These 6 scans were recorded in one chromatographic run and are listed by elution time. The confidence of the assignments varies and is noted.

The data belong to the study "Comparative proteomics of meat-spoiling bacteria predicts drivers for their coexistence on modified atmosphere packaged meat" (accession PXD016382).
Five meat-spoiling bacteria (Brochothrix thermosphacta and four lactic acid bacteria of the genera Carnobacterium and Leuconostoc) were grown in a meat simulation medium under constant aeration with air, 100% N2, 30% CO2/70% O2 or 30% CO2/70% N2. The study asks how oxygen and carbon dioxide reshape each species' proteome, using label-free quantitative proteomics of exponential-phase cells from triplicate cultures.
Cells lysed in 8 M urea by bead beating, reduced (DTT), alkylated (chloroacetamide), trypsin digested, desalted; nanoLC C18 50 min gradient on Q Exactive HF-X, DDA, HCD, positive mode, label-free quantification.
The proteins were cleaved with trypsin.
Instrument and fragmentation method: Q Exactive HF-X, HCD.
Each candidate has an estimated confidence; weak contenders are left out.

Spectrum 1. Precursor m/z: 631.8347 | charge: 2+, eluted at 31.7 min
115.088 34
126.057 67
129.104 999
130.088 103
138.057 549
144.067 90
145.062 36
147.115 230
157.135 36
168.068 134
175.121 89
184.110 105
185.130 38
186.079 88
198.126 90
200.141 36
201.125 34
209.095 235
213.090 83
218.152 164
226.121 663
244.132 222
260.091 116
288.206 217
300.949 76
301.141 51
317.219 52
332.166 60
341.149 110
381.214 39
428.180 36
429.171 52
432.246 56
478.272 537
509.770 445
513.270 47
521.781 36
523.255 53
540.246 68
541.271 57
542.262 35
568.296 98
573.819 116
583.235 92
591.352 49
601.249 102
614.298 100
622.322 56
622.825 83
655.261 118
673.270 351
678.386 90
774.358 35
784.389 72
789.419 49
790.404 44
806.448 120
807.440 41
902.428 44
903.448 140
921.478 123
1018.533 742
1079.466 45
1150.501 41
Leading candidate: DKPDQSLPYAK at M+1 (99%)
Peak labels:
y(1)-H2O	129.104
y(9)	1018.533
b(2)-H2O	226.121
y(4)	478.272
y(9)^2+	509.770
y(1)	147.115
b(2)	244.132
y(2)	218.152
y(8)	921.478
y(7)	806.448
y(10)^2+	573.819
internal PDQ	341.149
y(1)-NH3	130.088
y(6)	678.386
parent-H2O^2+ 13C	622.825
internal PD	213.090
b(7)	784.389
internal PYA	332.166
internal PDQSL	541.271
parent-H2O^2+	622.322
y(7)-NH3	789.419
y(5)	591.352
y(3)	381.214
y(2)-H2O	200.141
internal PDQS	428.180
y(2)-NH3	201.125

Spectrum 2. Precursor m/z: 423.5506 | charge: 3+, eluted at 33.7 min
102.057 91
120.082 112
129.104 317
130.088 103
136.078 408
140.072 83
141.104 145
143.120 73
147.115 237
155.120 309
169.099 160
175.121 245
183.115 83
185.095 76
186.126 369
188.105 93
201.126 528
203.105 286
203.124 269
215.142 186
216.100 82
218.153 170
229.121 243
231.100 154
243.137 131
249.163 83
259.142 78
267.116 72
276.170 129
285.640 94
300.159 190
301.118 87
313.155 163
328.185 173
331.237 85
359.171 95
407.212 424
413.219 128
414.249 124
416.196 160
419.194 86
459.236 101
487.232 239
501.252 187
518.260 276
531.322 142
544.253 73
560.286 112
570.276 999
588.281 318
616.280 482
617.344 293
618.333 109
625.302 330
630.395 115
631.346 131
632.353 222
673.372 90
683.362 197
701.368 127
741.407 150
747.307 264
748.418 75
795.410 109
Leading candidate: TELEGLPDHEK at M+1 (80%); alternatively something else (20%)
Peak labels:
y(5)	625.302
y(1)-H2O	129.104
a(2)	203.105
y(1)	147.115
y(5)^2+	313.155
b(2)	231.100
y(3)	413.219
y(7)	795.410
y(1)-NH3	130.088
Imm-E	102.057

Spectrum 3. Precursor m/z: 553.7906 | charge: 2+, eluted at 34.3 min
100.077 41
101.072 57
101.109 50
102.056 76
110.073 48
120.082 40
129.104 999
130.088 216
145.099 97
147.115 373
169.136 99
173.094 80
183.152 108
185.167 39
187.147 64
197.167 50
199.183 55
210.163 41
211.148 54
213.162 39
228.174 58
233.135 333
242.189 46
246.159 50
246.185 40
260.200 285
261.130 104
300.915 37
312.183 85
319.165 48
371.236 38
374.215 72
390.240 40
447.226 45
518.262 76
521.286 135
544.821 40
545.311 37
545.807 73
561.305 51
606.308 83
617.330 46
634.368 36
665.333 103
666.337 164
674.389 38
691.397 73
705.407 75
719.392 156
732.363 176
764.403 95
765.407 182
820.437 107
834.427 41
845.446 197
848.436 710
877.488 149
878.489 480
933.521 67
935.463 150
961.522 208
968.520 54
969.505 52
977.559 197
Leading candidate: M(ox)LIDQNEVK at M+1 (99%)
Peak labels:
y(1)-H2O	129.104
y(1)	147.115
a(2)	233.135
y(1)-NH3	130.088
y(7)	845.446
y(6)	732.363
parent-CH4SO^2+	521.286
b(2)	261.130
Imm-E	102.056
b(3)	374.215
y(2)-H2O	228.174
Imm-Q	101.072
Imm-K	101.109
y(5)	617.330
y(2)	246.185

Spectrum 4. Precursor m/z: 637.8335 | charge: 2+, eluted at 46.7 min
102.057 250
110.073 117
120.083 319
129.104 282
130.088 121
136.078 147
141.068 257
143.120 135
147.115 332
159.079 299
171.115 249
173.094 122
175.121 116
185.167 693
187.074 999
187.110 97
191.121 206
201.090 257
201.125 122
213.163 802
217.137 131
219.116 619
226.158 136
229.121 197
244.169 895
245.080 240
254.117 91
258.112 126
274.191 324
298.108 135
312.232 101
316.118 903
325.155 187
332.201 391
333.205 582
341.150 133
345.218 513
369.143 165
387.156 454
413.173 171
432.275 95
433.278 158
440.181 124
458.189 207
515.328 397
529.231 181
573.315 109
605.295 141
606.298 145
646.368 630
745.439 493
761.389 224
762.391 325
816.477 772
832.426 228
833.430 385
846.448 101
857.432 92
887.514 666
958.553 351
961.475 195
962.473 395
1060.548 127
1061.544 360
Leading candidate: ADEAAAVMGLTPK at M+1 (99%)
Peak labels:
b(2)	187.074
b(3)	316.118
y(2)	244.169
y(8)	816.477
y(9)	887.514
y(6)	646.368
y(3)	345.218
y(7)	745.439
b(4)	387.156
y(5)	515.328
y(10)	958.553
y(1)	147.115
a(2)	159.079
y(1)-H2O	129.104
internal EA	201.090
Imm-E	102.057
internal AV	171.115
internal DE	245.080
b(6)	529.231
b(4)-H2O	369.143
y(2)-H2O	226.158
b(3)-H2O	298.108
internal AV-CO	143.120
b(5)-H2O	440.181
internal EA-CO	173.094
y(1)-NH3	130.088

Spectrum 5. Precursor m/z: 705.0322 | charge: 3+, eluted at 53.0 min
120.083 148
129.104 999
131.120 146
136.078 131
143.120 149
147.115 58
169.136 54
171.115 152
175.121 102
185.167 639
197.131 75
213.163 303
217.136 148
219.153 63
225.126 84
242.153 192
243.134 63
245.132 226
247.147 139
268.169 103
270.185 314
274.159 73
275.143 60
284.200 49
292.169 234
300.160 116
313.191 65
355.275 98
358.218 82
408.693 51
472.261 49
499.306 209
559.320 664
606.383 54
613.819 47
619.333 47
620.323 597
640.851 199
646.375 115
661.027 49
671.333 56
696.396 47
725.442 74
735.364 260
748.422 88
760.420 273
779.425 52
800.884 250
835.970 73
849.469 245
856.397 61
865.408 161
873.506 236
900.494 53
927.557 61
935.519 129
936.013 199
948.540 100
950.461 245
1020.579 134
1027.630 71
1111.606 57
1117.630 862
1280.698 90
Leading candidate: VLGLEMGADDYVTKPFSNR at M+1 (99%)
Peak labels:
a(2)	185.167
y(5)	620.323
b(3)	270.185
b(2)	213.163
y(13)^2+	735.364
y(14)^2+	800.884
y(7)	849.469
y(17)^2+	950.461
y(15)^2+	865.408
Imm-F	120.083
Imm-Y	136.078
internal GLE	300.160
y(1)	175.121
y(8)	948.540
y(6)	748.422
y(15)-H2O^2+	856.397
y(9)	1111.606
y(11)^2+	671.333
internal LGL	284.200
y(10)^2+	613.819

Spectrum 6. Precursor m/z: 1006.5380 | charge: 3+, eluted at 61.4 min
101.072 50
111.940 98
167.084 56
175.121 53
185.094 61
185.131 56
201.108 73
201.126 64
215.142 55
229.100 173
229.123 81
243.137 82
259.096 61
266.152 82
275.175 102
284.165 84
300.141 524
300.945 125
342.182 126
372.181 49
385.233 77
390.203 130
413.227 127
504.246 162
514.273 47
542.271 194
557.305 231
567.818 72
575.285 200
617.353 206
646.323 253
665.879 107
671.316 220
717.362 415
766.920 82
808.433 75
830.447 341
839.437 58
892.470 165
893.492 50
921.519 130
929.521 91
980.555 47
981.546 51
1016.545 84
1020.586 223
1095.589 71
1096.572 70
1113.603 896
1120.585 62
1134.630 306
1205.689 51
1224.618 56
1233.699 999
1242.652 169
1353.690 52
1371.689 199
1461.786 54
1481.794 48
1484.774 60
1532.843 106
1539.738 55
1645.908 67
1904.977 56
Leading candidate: DIIIDTHLVNVPMAIEEPSVIAAANN(deam)GAK at M+1 (90%)
Peak labels:
b(11)	1233.699
y(12)	1113.603
internal PMA	300.141
y(8)	717.362
y(9)	830.447
b(10)	1134.630
y(7)	646.323
y(12)^2+	557.305
b(9)	1020.586
internal PMAIEE	671.316
b(11)^2+	617.353
y(6)	575.285
y(14)	1371.689
internal PMAIE	542.271
y(13)	1242.652
y(26)^3+	892.470
y(5)	504.246
y(4)	390.203
b(8)	921.519
internal PMAI	413.227
b(12)^2+	665.879
b(14)	1532.843
y(3)	275.175
y(10)	929.521
y(11)	1016.545
internal PSV	284.165
internal PSV-H2O	266.152
internal IE	243.137
b(14)^2+	766.920
b(2)	229.123
b(7)	808.433
b(10)^2+	567.818
y(12)-H2O	1095.589
y(12)-NH3	1096.572
b(15)	1645.908
a(2)	201.126
internal PS	185.094
internal EE	259.096
y(15)	1484.774
internal AI	185.131
internal PS-H2O	167.084
internal IE-CO	215.142
b(13)	1461.786
y(14)-H2O	1353.690
internal IEE	372.181